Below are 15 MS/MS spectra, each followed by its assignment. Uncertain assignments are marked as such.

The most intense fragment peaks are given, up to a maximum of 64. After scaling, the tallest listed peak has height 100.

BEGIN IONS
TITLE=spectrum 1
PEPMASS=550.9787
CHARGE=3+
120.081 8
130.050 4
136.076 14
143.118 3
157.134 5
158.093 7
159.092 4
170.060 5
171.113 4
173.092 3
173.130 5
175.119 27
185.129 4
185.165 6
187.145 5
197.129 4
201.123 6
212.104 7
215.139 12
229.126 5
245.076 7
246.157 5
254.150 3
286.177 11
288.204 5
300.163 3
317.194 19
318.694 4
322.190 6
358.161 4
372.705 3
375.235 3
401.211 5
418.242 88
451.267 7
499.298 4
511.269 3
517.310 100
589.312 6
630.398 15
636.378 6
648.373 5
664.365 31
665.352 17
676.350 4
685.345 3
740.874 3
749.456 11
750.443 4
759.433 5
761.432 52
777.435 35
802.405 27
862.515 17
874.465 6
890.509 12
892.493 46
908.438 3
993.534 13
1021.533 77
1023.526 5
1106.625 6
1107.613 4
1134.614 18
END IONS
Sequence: KLAGFLEVKPEELR with a sodium ion in place of a proton (+21.982 Da) (unlocalised)
Assignment confidence: 40%
Annotated peaks:
  120.081 imm(F)
  158.093 y1-NH3
  175.119 y1
  288.204 y2
  499.298 b5-H2O
  511.269 y8++
  517.310 b5
  630.398 b6
  892.493 y7
  1021.533 y8
  1134.614 y9

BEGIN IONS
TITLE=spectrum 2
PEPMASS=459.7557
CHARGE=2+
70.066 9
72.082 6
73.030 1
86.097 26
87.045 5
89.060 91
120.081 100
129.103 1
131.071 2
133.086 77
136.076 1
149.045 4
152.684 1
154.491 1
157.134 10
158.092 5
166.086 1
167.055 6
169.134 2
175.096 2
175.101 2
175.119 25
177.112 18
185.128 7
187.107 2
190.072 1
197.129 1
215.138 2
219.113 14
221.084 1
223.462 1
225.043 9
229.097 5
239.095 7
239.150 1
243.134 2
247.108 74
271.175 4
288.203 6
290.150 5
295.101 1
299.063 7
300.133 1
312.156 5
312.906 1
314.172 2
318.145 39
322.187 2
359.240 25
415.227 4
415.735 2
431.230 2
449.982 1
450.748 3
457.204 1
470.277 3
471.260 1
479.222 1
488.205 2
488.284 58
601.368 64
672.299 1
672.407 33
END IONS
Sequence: (+27.99)-AFALEALR
Assignment confidence: 85%
Elemental formula: C42H67N11O12; Cleavages seen: 6 of 7
Annotated peaks:
  86.097 imm(L/I)
  120.081 imm(F)
  157.134 int AL-CO
  158.092 y1-NH3
  175.119 y1
  185.128 int AL
  215.138 int LE-CO
  219.113 a2
  229.097 b2-H2O
  243.134 int LE
  247.108 b2
  271.175 y2-NH3
  288.203 y2
  290.150 a3
  300.133 b3-H2O
  314.172 int ALE
  318.145 b3
  359.240 y3
  431.230 b4
  450.748 precursor-H2O++
  470.277 y4-H2O
  471.260 y4-NH3
  488.284 y4
  601.368 y5
  672.407 y6

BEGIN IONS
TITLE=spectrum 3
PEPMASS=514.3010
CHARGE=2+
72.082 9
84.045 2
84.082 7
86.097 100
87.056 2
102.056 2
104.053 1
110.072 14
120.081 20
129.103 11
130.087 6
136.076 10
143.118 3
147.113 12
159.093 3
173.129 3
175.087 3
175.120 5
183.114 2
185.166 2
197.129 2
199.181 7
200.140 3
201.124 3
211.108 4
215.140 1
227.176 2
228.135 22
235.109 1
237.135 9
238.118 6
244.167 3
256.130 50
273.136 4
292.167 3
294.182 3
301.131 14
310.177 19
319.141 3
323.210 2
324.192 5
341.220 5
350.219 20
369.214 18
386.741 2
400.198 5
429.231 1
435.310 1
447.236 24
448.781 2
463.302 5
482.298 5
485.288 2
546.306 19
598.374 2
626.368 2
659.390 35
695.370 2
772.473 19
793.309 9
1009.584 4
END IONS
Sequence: (+27.99)-NLLLVHYK
Assignment confidence: 90%
Elemental formula: C49H78N12O12; Cleavages seen: 6 of 7
Annotated peaks:
  72.082 imm(V)
  84.082 imm(K-NH3)
  86.097 imm(L/I)
  87.056 imm(N)
  110.072 imm(H)
  129.103 y1-H2O
  130.087 y1-NH3
  136.076 imm(Y)
  147.113 y1
  199.181 int LL-CO
  227.176 int LL
  228.135 a2
  237.135 int VH
  238.118 b2-H2O
  256.130 b2
  273.136 int HY-CO
  292.167 y2-H2O
  301.131 int HY
  310.177 y2
  341.220 a3
  350.219 int LVH
  369.214 b3
  386.741 y6++
  400.198 int VHY
  447.236 y3
  463.302 int LLVH
  482.298 b4
  546.306 y4
  659.390 y5
  772.473 y6

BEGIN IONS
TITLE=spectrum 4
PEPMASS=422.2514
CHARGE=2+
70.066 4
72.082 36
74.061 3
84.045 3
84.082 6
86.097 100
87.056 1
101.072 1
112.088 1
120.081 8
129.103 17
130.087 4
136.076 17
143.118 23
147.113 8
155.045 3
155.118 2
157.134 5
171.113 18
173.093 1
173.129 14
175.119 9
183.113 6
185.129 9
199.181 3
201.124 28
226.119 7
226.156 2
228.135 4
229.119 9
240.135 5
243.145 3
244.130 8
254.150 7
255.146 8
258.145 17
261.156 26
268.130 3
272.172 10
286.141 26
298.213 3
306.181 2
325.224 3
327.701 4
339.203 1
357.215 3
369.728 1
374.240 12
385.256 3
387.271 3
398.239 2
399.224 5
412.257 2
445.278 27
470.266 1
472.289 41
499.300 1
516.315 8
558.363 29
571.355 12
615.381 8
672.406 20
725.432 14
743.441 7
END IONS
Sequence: (+27.99)-SGLLALNK
Assignment confidence: 70%
Competing matches: S(+27.99)GLLALNK - 15%
Positional isomers that this scan does not fully resolve.
Annotated peaks under the best match:
  84.082 imm(K-NH3)
  86.097 imm(L/I)
  87.056 imm(N)
  129.103 y1-H2O
  130.087 y1-NH3
  143.118 int GL-CO
  147.113 y1
  155.045 b2-H2O
  157.134 int LA-CO
  171.113 int GL
  185.129 int LA
  228.135 int LN
  243.145 y2-H2O
  244.130 y2-NH3
  258.145 a3
  261.156 y2
  268.130 b3-H2O
  286.141 b3
  298.213 int LLA
  357.215 y3-NH3
  374.240 y3
  399.224 b4
  412.257 int LALN
  445.278 y4
  470.266 b5
  558.363 y5

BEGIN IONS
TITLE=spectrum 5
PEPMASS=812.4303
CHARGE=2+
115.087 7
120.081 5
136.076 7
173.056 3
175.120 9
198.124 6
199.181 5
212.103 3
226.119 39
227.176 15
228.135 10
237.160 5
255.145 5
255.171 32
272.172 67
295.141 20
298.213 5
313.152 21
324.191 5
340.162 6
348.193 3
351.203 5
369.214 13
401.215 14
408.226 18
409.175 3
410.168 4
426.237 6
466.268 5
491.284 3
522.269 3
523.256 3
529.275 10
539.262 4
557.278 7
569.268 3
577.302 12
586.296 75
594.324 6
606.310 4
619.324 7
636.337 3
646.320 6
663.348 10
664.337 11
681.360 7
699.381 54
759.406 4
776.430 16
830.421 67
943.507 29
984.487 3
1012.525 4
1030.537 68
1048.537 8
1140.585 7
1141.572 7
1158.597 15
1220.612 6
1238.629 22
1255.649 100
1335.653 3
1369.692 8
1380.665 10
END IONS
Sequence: (+27.99)-LINPQSLMLGQEPR
Assignment confidence: 85%
Elemental formula: C70H118N20O22S; Cleavages seen: 12 of 13
Annotated peaks:
  175.120 y1
  198.124 int PQ-CO
  212.103 int NP
  226.119 int PQ
  227.176 a2
  228.135 int IN
  237.160 b2-H2O
  255.145 y2-NH3
  255.171 b2
  272.172 y2
  295.141 int PQS-H2O
  313.152 int PQS
  340.162 int NPQ
  351.203 b3-H2O
  369.214 b3
  401.215 y3
  426.237 int PQSL
  466.268 b4
  529.275 y4
  557.278 int PQSLM
  569.268 y5-NH3
  577.302 b5-NH3
  586.296 y5
  594.324 b5
  619.324 y11-H2O++
  663.348 b6-H2O
  664.337 b6-NH3
  681.360 b6
  699.381 y6
  776.430 b7-H2O
  830.421 y7
  943.507 y8
  1012.525 y9-H2O
  1030.537 y9
  1140.585 y10-H2O
  1141.572 y10-NH3
  1158.597 y10
  1238.629 y11-NH3
  1255.649 y11
  1335.653 b12-NH3
  1369.692 y12

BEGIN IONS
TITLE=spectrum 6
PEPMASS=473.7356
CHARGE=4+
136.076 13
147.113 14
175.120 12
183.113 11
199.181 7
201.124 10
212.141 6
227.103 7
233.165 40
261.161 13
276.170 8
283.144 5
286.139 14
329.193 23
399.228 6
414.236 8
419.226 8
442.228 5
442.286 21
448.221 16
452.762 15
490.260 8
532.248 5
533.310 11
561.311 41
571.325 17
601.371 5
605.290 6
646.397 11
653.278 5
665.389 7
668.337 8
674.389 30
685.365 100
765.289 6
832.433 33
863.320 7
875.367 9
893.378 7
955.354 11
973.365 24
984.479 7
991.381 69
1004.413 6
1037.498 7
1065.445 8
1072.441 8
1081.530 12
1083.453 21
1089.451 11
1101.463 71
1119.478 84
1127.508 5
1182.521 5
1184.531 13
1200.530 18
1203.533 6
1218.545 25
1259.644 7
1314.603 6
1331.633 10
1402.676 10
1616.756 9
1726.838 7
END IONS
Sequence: FKGDIIVPELHDASGQK + a calcium ion in place of two protons (+37.947 Da) (site open)
Assignment confidence: 90%
Annotated peaks:
  147.113 y1
  276.170 b2
  286.139 int GDI
  399.228 int GDII
  414.236 int KGDI
  419.226 y4
  448.221 b4
  490.260 y5
  533.310 a5
  561.311 b5
  605.290 y6
  646.397 a6
  674.389 b6
  1004.413 y9-H2O
  1037.498 b9
  1101.463 y10-H2O
  1119.478 y10
  1200.530 y11-H2O
  1218.545 y11
  1314.603 y12-NH3
  1331.633 y12
  1402.676 b12
  1616.756 y15
  1726.838 y16-H2O

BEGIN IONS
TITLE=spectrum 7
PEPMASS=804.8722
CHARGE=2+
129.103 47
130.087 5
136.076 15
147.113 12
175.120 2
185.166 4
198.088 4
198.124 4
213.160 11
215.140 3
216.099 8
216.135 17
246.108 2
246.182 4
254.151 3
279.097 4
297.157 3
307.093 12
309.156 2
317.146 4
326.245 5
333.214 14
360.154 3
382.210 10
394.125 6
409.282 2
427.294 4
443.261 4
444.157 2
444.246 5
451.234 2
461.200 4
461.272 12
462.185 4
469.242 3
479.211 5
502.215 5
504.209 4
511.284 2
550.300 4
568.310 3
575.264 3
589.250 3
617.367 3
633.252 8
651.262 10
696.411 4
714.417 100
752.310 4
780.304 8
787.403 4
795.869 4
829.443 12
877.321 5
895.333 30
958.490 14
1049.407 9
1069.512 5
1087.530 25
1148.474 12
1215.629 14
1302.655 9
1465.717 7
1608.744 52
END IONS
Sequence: (+27.99)-DYSKEEDPGVQSVK
Assignment confidence: 90%
Elemental formula: C68H105N17O28; Cleavages seen: 13 of 13
Annotated peaks:
  129.103 y1-H2O
  130.087 y1-NH3
  136.076 imm(Y)
  147.113 y1
  198.088 int QS-H2O
  198.124 int SK-H2O
  216.099 int QS
  216.135 int SK
  246.182 y2
  254.151 int PGV
  279.097 a2
  307.093 b2
  333.214 y3
  382.210 int PGVQ
  394.125 b3
  443.261 y4-H2O
  444.246 y4-NH3
  461.272 y4
  469.242 int PGVQS
  502.215 int KEED
  504.209 b4-H2O
  568.310 int PGVQSV
  617.367 y6
  633.252 b5-H2O
  651.262 b5
  696.411 y7-H2O
  714.417 y7
  752.310 a6
  780.304 b6
  795.869 precursor-H2O++
  829.443 y8
  877.321 b7-H2O
  895.333 b7
  958.490 y9
  1049.407 b9
  1069.512 y10-H2O
  1087.530 y10
  1148.474 b10
  1215.629 y11
  1302.655 y12
  1465.717 y13
  1608.744 precursor

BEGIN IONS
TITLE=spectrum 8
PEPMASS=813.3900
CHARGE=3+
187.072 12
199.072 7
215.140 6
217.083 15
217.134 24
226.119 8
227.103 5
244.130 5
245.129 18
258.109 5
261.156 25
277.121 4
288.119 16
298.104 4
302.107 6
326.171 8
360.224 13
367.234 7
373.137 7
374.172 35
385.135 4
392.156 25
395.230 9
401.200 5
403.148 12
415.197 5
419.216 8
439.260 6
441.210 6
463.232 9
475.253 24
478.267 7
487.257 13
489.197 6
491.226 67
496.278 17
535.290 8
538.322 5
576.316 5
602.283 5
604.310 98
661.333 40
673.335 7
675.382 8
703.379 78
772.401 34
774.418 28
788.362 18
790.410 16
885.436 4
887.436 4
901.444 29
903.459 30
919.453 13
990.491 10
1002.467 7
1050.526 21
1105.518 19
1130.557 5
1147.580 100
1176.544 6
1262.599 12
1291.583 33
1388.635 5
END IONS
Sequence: (+27.99)-HPEVLVSEADADPFEIWDVNK
Assignment confidence: 90%
Elemental formula: C110H160N26O37; Cleavages seen: 17 of 20
Annotated peaks:
  187.072 int AD
  199.072 int SE-H2O
  217.083 int SE
  217.134 int PF-CO
  227.103 int PE
  244.130 y2-NH3
  245.129 int PF
  258.109 int ADA
  261.156 y2
  277.121 int FE
  288.119 int SEA
  326.171 int PEV
  360.224 y3
  373.137 int ADAD
  374.172 int PFE
  392.156 b3
  403.148 int SEAD
  415.197 int IWD
  463.232 a4
  475.253 y4
  487.257 int PFEI
  489.197 int DPFE
  491.226 b4
  538.322 int PEVLV
  576.316 a5
  604.310 b5
  661.333 y5
  673.335 int PFEIW
  675.382 a6
  703.379 b6
  772.401 b7-H2O
  774.418 y6
  788.362 int PFEIWD
  790.410 b7
  901.444 b8-H2O
  903.459 y7
  919.453 b8
  990.491 b9
  1050.526 y8
  1105.518 b10
  1130.557 y9-NH3
  1147.580 y9
  1262.599 y10
  1291.583 b12
  1388.635 b13

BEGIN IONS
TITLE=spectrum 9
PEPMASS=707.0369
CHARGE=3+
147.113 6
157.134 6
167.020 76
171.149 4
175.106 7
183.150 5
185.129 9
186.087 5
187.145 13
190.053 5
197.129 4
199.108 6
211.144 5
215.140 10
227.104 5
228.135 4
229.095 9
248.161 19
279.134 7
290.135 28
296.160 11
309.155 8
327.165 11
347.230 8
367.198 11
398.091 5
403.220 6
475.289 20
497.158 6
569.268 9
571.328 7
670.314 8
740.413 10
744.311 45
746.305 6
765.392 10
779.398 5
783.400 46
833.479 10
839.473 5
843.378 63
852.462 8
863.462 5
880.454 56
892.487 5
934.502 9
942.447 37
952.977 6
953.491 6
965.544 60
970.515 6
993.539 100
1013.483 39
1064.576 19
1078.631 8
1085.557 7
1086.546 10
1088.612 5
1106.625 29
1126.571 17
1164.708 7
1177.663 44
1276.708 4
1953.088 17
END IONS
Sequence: none found

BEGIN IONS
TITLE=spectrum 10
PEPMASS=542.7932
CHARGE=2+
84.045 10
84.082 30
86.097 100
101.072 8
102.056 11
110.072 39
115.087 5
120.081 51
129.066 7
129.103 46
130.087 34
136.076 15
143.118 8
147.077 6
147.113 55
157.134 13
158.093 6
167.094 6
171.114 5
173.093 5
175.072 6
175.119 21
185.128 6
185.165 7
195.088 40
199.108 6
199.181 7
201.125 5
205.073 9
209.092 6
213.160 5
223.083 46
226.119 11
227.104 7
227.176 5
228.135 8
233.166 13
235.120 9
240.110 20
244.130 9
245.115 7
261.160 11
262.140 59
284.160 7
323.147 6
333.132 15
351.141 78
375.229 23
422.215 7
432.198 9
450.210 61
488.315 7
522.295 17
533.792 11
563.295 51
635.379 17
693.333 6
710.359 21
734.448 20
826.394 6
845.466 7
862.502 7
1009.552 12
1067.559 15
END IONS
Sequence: (+27.99)-GHQVLFIDK
Assignment confidence: 85%
Elemental formula: C50H77N13O14; Cleavages seen: 7 of 8
Annotated peaks:
  84.045 imm(Q-NH3)
  84.082 imm(K-NH3)
  86.097 imm(L/I)
  101.072 imm(Q)
  110.072 imm(H)
  120.081 imm(F)
  129.103 y1-H2O
  130.087 y1-NH3
  147.113 y1
  185.165 int VL-CO
  195.088 a2
  205.073 b2-H2O
  213.160 int VL
  223.083 b2
  228.135 int QV
  233.166 int LF-CO
  244.130 y2-H2O
  245.115 y2-NH3
  261.160 int LF
  262.140 y2
  323.147 a3
  333.132 b3-H2O
  351.141 b3
  375.229 y3
  422.215 a4
  432.198 b4-H2O
  450.210 b4
  522.295 y4
  533.792 precursor-H2O++
  563.295 b5
  635.379 y5
  693.333 b6-NH3
  710.359 b6
  734.448 y6
  862.502 y7

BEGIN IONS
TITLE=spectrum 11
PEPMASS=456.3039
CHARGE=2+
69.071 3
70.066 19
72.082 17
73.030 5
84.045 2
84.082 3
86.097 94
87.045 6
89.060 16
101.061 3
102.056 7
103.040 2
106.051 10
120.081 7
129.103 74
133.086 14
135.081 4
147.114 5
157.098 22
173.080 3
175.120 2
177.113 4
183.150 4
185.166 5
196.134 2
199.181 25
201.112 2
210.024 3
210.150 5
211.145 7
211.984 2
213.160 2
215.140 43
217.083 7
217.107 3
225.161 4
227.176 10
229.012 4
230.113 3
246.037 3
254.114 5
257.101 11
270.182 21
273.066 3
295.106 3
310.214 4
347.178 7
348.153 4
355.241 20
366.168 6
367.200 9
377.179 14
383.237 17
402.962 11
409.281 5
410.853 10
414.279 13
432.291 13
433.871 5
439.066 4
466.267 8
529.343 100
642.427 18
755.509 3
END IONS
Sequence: K(+27.99)ILQLLR
Assignment confidence: 55%
Annotated peaks:
  84.045 imm(Q-NH3)
  86.097 imm(L/I)
  129.103 a1
  175.120 y1
  199.181 int IL-CO
  227.176 int IL
  270.182 b2
  529.343 y4
  642.427 y5
  755.509 y6

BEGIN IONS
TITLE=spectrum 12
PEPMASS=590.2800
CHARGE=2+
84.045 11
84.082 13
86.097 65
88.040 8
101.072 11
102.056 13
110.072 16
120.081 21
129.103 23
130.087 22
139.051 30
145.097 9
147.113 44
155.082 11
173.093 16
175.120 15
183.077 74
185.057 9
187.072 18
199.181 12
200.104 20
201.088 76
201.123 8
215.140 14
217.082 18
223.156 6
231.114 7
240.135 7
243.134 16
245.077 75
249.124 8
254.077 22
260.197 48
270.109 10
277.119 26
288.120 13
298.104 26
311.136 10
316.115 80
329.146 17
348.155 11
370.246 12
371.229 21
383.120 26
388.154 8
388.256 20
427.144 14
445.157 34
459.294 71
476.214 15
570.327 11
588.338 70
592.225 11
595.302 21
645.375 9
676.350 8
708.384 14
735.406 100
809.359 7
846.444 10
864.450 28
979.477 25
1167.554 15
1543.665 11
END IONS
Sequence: (+27.99)-TADEFEAQLK
Assignment confidence: 85%
Elemental formula: C51H78N12O20; Cleavages seen: 8 of 9
Annotated peaks:
  84.045 imm(E-H2O)
  84.082 imm(K-NH3)
  86.097 imm(L/I)
  88.040 imm(D)
  101.072 imm(Q)
  102.056 a1
  120.081 imm(F)
  129.103 y1-H2O
  130.087 y1-NH3
  147.113 y1
  173.093 a2
  183.077 b2-H2O
  187.072 int AD
  200.104 int AQ
  201.088 b2
  217.082 int DE-CO
  245.077 int DE
  249.124 int EF-CO
  260.197 y2
  277.119 int EF
  288.120 a3
  298.104 b3-H2O
  311.136 int EAQ-H2O
  316.115 b3
  329.146 int EAQ
  348.155 int FEA
  370.246 y3-H2O
  371.229 y3-NH3
  388.256 y3
  427.144 b4-H2O
  445.157 b4
  459.294 y4
  476.214 int FEAQ
  570.327 y5-H2O
  588.338 y5
  592.225 b5
  735.406 y6
  846.444 y7-H2O
  864.450 y7
  979.477 y8

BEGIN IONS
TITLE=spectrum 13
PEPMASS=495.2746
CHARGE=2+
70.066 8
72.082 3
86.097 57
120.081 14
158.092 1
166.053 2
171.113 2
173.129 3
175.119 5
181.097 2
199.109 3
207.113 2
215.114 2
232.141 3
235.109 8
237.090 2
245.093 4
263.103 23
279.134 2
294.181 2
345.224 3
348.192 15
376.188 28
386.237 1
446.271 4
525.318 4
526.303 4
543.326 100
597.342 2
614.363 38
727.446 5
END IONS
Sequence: (+27.99)-SFLAPTLGR
Assignment confidence: 85%
Competing matches: S(+27.99)FLAPTLGR - 5%
Positional isomers that this scan does not fully resolve.
Elemental formula: C45H72N12O13; Cleavages seen: 7 of 8
Annotated peaks under the best match:
  70.066 imm(P)
  86.097 imm(L/I)
  120.081 imm(F)
  158.092 y1-NH3
  171.113 int LG
  175.119 y1
  181.097 int PT-H2O
  199.109 int PT
  215.114 y2-NH3
  232.141 y2
  235.109 a2
  245.093 b2-H2O
  263.103 b2
  345.224 y3
  348.192 a3
  376.188 b3
  446.271 y4
  525.318 y5-H2O
  526.303 y5-NH3
  543.326 y5
  597.342 y6-NH3
  614.363 y6
  727.446 y7

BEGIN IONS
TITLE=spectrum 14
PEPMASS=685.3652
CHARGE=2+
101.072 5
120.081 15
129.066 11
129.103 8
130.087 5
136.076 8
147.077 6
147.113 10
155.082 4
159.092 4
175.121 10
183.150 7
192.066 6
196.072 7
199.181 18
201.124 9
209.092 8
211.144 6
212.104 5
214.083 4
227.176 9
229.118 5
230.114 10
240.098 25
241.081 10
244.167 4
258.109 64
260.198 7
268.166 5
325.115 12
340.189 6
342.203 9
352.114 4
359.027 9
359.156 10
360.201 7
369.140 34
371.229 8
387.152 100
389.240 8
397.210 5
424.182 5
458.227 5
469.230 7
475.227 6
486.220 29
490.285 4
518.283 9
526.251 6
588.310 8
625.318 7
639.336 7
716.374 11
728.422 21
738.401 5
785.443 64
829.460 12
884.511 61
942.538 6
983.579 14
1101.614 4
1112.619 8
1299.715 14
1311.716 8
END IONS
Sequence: (+27.99)-TQEVVGPLEELK
Assignment confidence: 80%
Competing matches: T(+27.99)QEVVGPLEELK - 10%
Positional isomers that this scan does not fully resolve.
Annotated peaks under the best match:
  101.072 imm(Q)
  129.103 y1-H2O
  130.087 y1-NH3
  147.113 y1
  155.082 int GP
  183.150 int PL-CO
  201.124 int EV-CO
  211.144 int PL
  229.118 int EV
  230.114 a2
  240.098 b2-H2O
  241.081 b2-NH3
  258.109 b2
  260.198 y2
  268.166 int GPL
  340.189 int PLE
  359.156 a3
  369.140 b3-H2O
  371.229 y3-H2O
  387.152 b3
  389.240 y3
  397.210 int GPLE
  458.227 a4
  469.230 int PLEE
  486.220 b4
  518.283 y4
  728.422 y6
  785.443 y7
  884.511 y8
  983.579 y9
  1112.619 y10

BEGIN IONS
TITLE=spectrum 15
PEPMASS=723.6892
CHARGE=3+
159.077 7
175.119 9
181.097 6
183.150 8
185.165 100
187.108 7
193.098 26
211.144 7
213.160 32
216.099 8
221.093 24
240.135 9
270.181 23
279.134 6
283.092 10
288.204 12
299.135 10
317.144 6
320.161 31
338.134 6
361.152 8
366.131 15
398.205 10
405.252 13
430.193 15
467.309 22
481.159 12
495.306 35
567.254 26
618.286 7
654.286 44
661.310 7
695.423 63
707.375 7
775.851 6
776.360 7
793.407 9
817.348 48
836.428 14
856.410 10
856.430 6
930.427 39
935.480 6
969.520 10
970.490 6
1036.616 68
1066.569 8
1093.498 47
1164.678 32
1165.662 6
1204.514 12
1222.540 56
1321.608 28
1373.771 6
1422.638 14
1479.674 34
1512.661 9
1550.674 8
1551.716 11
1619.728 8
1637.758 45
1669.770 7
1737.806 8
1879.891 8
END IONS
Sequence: LVGYVSAGTVEYLYSHAD(-18.01)DK
Assignment confidence: 45%
Competing matches: LVGYVSAGTVEYLYSHADD(-18.01)K - 45%
Positional isomers that this scan does not fully resolve.
Annotated peaks under the best match:
  159.077 int SA
  185.165 a2
  187.108 int VS
  193.098 int GY-CO
  213.160 b2
  216.099 int SAG
  221.093 int GY
  270.181 b3
  317.144 int SAGT
  320.161 int VGY
  430.193 y4
  567.254 y5
  654.286 y6
  661.310 y11++
  775.851 y14++
  817.348 y7
  930.427 y8
  1093.498 y9
  1204.514 y10-H2O
  1222.540 y10
  1321.608 y11
  1479.674 y13
  1619.728 y15-H2O
  1637.758 y15

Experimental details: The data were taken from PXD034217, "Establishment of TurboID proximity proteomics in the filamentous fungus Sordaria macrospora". Taxon: Sordaria macrospora. Sample conditions: material: mycelium; medium: Sordaria Westergaard's medium with 50 nM biotin and 40 mg/L arginine; time: 4 days growth; treatment: biotin boost 10 µM, 30 min; extract: biotin affinity purification (Strep-Tactin). Proteins were cut into peptides with trypsin. MS used: Q Exactive HF. Fragment m/z values are singly charged equivalents where a charge could be assigned, and as recorded otherwise.